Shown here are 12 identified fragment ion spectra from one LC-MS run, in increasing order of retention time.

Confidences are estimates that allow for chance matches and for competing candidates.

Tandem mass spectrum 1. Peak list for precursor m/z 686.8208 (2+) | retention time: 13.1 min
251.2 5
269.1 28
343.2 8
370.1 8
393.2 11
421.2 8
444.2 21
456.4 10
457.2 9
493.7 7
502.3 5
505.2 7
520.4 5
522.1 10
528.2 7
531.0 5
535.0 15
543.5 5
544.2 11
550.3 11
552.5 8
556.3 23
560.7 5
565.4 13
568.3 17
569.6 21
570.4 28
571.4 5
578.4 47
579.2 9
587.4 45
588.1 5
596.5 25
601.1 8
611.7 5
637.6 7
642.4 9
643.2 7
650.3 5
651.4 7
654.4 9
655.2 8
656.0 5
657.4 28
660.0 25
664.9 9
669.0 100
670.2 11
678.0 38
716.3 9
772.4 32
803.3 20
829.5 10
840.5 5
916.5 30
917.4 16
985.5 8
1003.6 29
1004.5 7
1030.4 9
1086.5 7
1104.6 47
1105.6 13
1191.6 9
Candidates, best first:
1) VSRINSDGSSTSY [99%]
Mods: none
Chemical formula: C55H89N17O24
Source protein: Immunoglobulin heavy variable 3-74 (IGHV3-74, A0A0B4J1X5)
Observed mass: 1371.627 Da
Peak identities: 251.2 [y2-H2O], 269.1 [y2], 343.2 [b3], 370.1 [y3], 456.4 [b4], 457.2 [y4], 502.3 [b10++], 544.2 [y5], 552.5 [b5-H2O], 570.4 [b5], 571.4 [b5 isotope], 587.4 [b12-H2O++], 596.5 [b12++], 657.4 [b6], 678.0 [parent-H2O++], 716.3 [y7], 772.4 [b7], 803.3 [y8], 829.5 [b8], 916.5 [b9], 985.5 [b10-H2O], 1003.6 [b10], 1004.5 [b10 isotope], 1030.4 [y10], 1086.5 [b11-H2O], 1104.6 [b11], 1105.6 [b11 isotope], 1191.6 [b12]

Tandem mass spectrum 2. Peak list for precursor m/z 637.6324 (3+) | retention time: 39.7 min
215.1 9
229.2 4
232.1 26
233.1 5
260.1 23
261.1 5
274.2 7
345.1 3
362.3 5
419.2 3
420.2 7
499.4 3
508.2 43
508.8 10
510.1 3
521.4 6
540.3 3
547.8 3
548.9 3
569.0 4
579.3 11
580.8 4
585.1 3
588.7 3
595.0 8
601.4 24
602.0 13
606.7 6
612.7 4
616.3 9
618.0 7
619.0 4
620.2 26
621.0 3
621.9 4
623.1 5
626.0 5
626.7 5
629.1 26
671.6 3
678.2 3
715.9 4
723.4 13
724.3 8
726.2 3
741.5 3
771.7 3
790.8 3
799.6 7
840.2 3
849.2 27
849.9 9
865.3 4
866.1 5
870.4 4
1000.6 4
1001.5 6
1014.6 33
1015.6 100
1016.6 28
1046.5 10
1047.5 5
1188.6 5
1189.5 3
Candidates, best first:
1) DVVEKADIGC(cam)TPGSGKDY [90%]
Mods: carbamidomethylation on C10
Chemical formula: C80H127N21O31S
Source protein: Complement C3 (C3, P01024)
Observed mass: 1909.875 Da
Peak identities: 215.1 [b2], 521.4 [y10++], 723.4 [y7], 724.3 [y7 isotope], 849.2 [y16++], 870.4 [b8], 1188.6 [b11], 1189.5 [b11 isotope]

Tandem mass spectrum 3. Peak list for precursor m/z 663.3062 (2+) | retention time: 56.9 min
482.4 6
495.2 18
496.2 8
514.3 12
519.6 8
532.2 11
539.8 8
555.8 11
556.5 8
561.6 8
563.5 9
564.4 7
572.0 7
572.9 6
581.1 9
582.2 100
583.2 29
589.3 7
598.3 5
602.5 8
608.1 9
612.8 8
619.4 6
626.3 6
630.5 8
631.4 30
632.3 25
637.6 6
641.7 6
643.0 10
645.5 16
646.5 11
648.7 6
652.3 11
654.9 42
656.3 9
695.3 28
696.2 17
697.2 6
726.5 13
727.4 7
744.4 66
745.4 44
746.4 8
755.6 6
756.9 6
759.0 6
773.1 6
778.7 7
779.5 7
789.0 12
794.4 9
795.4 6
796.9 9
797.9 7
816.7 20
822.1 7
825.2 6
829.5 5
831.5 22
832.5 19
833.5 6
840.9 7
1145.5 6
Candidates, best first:
1) ATC(cam)QAVLSPSEY [90%]
Mods: carbamidomethylation on C3
Chemical formula: C56H88N14O21S
Source protein: IgGFc-binding protein (FCGBP, Q9Y6R7)
Observed mass: 1324.598 Da
Peak identities: 495.2 [y4], 496.2 [y4 isotope], 532.2 [b5], 582.2 [y5], 583.2 [y5 isotope], 631.4 [b6], 695.3 [y6], 744.4 [b7], 794.4 [y7], 831.5 [b8]

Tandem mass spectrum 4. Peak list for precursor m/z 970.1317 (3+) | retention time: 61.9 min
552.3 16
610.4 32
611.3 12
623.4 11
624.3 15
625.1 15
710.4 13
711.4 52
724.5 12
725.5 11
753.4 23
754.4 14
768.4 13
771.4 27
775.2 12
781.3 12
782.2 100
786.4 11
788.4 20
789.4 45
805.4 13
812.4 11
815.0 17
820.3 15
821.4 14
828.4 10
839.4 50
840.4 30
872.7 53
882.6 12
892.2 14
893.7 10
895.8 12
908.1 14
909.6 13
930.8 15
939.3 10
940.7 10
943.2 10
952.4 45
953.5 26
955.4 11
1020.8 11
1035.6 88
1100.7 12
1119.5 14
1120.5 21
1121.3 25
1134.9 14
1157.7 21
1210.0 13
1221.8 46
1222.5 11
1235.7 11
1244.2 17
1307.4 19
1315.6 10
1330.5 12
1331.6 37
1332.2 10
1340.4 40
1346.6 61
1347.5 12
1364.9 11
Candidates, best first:
1) TQPPSVSAAPGQKVTISC(cam)SGSSSNIGNNY [90%]
Mods: carbamidomethylation on C18
Chemical formula: C120H194N36O46S
Source protein: Immunoglobulin lambda variable 1-51 (IGLV1-51, P01701)
Observed mass: 2907.373 Da
Peak identities: 610.4 [b6], 611.3 [b6 isotope], 768.4 [b8], 781.3 [y7], 782.2 [b16++], 839.4 [b9], 840.4 [b9 isotope], 955.4 [y9], 1035.6 [y20++], 1221.8 [b25++], 1307.4 [b27++], 1340.4 [y27++], 1346.6 [y13], 1347.5 [y13 isotope]

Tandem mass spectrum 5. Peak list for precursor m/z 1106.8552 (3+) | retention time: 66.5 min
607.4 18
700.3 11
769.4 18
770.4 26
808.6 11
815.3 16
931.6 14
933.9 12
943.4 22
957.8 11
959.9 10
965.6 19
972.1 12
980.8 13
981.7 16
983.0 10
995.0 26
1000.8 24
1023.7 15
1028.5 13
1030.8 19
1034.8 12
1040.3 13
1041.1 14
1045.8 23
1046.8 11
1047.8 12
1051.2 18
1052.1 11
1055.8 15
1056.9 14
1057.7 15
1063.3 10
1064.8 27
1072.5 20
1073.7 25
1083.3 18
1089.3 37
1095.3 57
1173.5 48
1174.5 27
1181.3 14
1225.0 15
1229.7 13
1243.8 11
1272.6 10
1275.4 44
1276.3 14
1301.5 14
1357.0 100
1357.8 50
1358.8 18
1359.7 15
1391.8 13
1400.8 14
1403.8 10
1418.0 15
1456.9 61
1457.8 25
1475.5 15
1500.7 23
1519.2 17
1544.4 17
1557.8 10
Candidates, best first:
1) KVDNALQSGNSQESVTEQDSKDSTYSLSSTL [90%]
Mods: none
Chemical formula: C135H220N38O59
Observed mass: 3317.544 Da
Peak identities: 607.4 [y6], 769.4 [b7], 770.4 [y7], 1181.3 [b22++], 1275.4 [b24++ or y24++], 1357.0 [b25++], 1403.8 [y13], 1456.9 [b27++], 1557.8 [b15]

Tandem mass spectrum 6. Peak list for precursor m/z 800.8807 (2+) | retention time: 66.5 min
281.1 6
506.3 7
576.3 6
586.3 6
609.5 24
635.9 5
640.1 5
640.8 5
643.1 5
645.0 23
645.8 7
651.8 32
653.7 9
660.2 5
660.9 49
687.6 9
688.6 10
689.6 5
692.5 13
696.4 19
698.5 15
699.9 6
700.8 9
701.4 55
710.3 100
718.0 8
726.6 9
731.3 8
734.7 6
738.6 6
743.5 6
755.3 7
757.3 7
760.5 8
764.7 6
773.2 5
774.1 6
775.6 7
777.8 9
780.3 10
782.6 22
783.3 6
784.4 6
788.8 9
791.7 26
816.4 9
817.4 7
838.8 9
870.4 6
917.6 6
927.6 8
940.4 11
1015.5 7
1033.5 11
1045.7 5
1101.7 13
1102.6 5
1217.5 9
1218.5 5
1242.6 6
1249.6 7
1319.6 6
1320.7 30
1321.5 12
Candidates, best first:
1) MELSSLRSEDTAVY [90%]
Mods: none
Chemical formula: C67H109N17O26S
Observed mass: 1599.747 Da
Peak identities: 281.1 [y2], 651.8 [b12-H2O++], 660.9 [b12++], 701.4 [b13-H2O++], 710.3 [b13++], 726.6 [y13-H2O++], 784.4 [y7], 791.7 [parent-H2O++], 940.4 [y8], 1015.5 [b9-H2O], 1033.5 [b9], 1249.6 [b11], 1320.7 [b12], 1321.5 [b12 isotope]

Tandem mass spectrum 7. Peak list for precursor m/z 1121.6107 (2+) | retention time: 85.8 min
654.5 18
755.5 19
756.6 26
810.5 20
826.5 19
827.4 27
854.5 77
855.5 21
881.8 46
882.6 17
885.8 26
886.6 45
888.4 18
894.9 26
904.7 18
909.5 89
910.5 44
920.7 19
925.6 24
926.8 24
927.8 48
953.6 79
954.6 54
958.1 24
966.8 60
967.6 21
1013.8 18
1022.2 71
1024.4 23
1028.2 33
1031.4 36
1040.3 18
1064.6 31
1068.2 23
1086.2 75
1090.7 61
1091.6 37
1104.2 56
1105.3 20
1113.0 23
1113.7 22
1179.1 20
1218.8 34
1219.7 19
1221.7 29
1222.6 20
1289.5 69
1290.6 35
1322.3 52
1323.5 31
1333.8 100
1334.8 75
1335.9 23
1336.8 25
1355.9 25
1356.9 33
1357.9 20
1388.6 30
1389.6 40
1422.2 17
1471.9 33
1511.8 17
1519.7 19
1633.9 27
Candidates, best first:
1) RVVSVLTVVHQDWLNGKEY [90%]
Mods: none
Chemical formula: C102H160N28O29
Source protein: Immunoglobulin heavy constant gamma 2 (IGHG2, P01859)
Observed mass: 2241.207 Da
Peak identities: 654.5 [b6], 755.5 [b7], 826.5 [a8], 854.5 [b8], 855.5 [b8 isotope], 909.5 [y7], 910.5 [y7 isotope], 925.6 [a9], 953.6 [b9], 954.6 [b9 isotope], 966.8 [b17++], 1024.4 [y8], 1090.7 [b10], 1091.6 [b10 isotope], 1113.0 [parent-H2O++], 1218.8 [b11], 1219.7 [b11 isotope], 1289.5 [y10], 1290.6 [y10 isotope], 1333.8 [b12], 1334.8 [b12 isotope], 1388.6 [y11], 1519.7 [b13]

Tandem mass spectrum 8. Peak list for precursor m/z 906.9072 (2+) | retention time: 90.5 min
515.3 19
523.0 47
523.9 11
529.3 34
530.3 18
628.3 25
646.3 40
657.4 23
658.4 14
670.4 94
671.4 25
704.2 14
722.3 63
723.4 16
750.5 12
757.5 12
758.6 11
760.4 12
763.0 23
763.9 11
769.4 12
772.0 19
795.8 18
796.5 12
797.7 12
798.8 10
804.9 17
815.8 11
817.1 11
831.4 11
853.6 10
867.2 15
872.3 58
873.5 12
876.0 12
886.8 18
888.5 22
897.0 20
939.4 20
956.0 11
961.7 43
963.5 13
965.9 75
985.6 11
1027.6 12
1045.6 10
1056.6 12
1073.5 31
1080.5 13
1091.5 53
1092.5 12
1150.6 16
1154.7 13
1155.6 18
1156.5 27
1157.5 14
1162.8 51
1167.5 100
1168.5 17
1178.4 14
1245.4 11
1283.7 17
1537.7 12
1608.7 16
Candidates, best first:
1) SLTC(cam)AISGDSVSSNSAAW [90%]
Mods: carbamidomethylation on C4
Chemical formula: C74H117N21O30S
Source protein: Immunoglobulin heavy variable 6-1 (IGHV6-1, A0A0B4J1U7)
Observed mass: 1811.800 Da
Peak identities: 515.3 [b5-H2O], 628.3 [b6-H2O], 646.3 [b6], 722.3 [y7], 723.4 [y7 isotope], 1073.5 [b11-H2O], 1080.5 [y11], 1091.5 [b11], 1092.5 [b11 isotope], 1167.5 [y12], 1168.5 [y12 isotope], 1178.4 [b12], 1537.7 [b16], 1608.7 [b17]

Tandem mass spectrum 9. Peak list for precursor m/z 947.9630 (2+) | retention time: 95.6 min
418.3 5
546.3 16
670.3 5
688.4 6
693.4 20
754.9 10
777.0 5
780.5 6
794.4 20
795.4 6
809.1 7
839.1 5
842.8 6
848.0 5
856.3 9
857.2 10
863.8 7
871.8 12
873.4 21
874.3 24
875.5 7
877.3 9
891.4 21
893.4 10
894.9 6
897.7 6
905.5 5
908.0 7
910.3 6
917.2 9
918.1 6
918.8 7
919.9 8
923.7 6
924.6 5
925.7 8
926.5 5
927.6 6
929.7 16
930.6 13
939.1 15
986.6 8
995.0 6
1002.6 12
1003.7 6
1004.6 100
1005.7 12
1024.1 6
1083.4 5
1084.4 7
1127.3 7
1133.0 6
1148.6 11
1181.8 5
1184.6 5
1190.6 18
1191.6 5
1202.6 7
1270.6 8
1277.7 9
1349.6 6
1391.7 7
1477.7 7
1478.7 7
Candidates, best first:
1) C(cam)QQWSSNPLTFGAGTKL [99%]
Mods: carbamidomethylation on C1
Chemical formula: C83H127N23O26S
Observed mass: 1893.911 Da
Peak identities: 418.3 [y4], 546.3 [y6], 693.4 [y7], 794.4 [y8], 795.4 [y8 isotope], 873.4 [b7-H2O], 874.3 [b7-NH3], 875.5 [b7-NH3 isotope], 891.4 [b7], 939.1 [parent-H2O++], 986.6 [y10-H2O], 1004.6 [y10], 1005.7 [y10 isotope], 1083.4 [b9-H2O], 1084.4 [b9-NH3], 1184.6 [b10-H2O], 1202.6 [b10], 1349.6 [b11], 1477.7 [b13]

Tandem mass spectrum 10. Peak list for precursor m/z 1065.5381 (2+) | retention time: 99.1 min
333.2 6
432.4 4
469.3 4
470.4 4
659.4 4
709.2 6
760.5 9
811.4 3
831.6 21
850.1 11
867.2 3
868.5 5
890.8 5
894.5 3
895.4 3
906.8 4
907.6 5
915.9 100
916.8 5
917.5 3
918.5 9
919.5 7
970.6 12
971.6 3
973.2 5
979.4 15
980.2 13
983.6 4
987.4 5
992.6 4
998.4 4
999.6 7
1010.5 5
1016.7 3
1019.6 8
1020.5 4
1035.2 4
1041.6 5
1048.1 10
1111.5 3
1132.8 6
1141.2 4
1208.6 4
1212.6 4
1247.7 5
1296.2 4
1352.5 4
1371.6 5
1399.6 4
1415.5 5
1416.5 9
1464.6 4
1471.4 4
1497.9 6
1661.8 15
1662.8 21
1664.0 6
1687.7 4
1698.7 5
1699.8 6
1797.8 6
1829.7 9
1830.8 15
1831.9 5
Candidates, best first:
1) TAQPAPTSEDLTSATNIVKW [99%]
Mods: none
Chemical formula: C93H148N24O33
Source protein: Alpha-2-macroglobulin (A2M, P01023)
Observed mass: 2129.062 Da
Peak identities: 333.2 [y2], 432.4 [y3], 469.3 [b5], 659.4 [y5], 760.5 [y6], 831.6 [y7], 867.2 [y16++], 915.9 [y17++], 918.5 [y8], 919.5 [y8 isotope], 979.4 [y18++], 998.4 [b10], 1019.6 [y9], 1020.5 [y9 isotope], 1111.5 [b11], 1132.8 [y10], 1212.6 [b12], 1247.7 [y11], 1661.8 [y15], 1698.7 [b17], 1699.8 [b17 isotope], 1797.8 [b18], 1829.7 [y17]

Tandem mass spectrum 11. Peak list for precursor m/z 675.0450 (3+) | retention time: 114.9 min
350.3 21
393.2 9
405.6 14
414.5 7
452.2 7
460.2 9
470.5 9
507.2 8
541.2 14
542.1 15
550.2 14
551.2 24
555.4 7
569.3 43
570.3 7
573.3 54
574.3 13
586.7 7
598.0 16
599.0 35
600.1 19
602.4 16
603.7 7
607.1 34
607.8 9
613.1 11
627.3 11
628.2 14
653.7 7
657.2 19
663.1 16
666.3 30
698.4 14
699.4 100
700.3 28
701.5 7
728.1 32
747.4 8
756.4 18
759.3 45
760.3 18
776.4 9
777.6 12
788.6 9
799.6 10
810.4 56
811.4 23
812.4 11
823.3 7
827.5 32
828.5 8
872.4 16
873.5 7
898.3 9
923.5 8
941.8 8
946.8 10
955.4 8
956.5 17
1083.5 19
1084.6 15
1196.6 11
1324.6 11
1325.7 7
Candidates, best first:
1) EVQLVETGGGLIQPGGSLRL [99%]
Mods: none
Chemical formula: C88H151N25O29
Observed mass: 2022.113 Da
Peak identities: 350.3 [y7++], 414.5 [y8++], 452.2 [b4-H2O], 569.3 [b5], 570.3 [b5 isotope], 599.0 [b12++], 602.4 [y6], 603.7 [y13-H2O++], 613.1 [y13++], 698.4 [b6], 699.4 [y7], 700.3 [y7 isotope], 728.1 [y15++], 759.3 [b16-H2O++], 777.6 [y16++], 810.4 [y8-NH3], 811.4 [y8-NH3 isotope], 827.5 [y8], 898.3 [y18++], 923.5 [y9-NH3], 946.8 [b19++], 1083.5 [b11], 1084.6 [b11 isotope], 1196.6 [b12], 1324.6 [b13]

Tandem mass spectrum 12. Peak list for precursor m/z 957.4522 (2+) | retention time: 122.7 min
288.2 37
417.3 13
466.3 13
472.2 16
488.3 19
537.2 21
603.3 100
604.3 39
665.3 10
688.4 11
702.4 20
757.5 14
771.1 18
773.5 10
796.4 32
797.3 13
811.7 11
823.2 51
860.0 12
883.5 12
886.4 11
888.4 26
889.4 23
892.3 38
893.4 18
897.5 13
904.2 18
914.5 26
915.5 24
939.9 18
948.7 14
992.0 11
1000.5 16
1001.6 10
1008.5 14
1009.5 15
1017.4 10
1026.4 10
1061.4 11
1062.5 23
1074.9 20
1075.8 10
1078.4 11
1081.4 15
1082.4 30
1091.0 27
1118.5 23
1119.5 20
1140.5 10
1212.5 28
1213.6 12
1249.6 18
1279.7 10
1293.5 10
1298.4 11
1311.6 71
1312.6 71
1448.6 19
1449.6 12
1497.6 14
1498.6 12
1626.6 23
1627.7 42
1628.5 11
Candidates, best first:
1) (pyro)-QGTPVAQMTEDAVDAERL [99%]
Mods: cyclisation to pyroglutamate on the N-terminus
Chemical formula: C79H128N22O31S
Source protein: Complement C3 (C3, P01024)
Observed mass: 1912.890 Da
Peak identities: 288.2 [y2], 417.3 [y3], 466.3 [b5], 488.3 [y4], 537.2 [b6], 603.3 [y5], 604.3 [y5 isotope], 665.3 [b7], 702.4 [y6], 773.5 [y7], 796.4 [b8], 797.3 [b8 isotope], 823.2 [y15++], 888.4 [y8], 897.5 [b9], 948.7 [parent-H2O++], 1000.5 [y9-NH3], 1001.6 [y9-NH3 isotope], 1008.5 [b10-H2O], 1009.5 [b10-NH3], 1017.4 [y9], 1026.4 [b10], 1118.5 [y10], 1119.5 [y10 isotope], 1212.5 [b12], 1213.6 [b12 isotope], 1249.6 [y11], 1311.6 [b13], 1312.6 [b13 isotope], 1448.6 [y13], 1449.6 [y13 isotope], 1497.6 [b15], 1498.6 [b15 isotope], 1626.6 [b16]

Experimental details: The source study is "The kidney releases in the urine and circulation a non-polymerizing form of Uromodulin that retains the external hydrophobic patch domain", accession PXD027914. This sample is of Homo sapiens origin. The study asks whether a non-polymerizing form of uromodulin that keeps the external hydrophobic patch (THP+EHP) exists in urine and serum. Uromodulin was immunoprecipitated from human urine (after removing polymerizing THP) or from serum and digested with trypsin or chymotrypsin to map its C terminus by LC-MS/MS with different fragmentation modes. The sample: method: Orbitrap Fusion Lumos, chymotrypsin digest, CID. Digestion of the proteins employed chymotrypsin. Peptide fragmentation: CID. Fragment masses are of low resolution, good to about 0.5 m/z.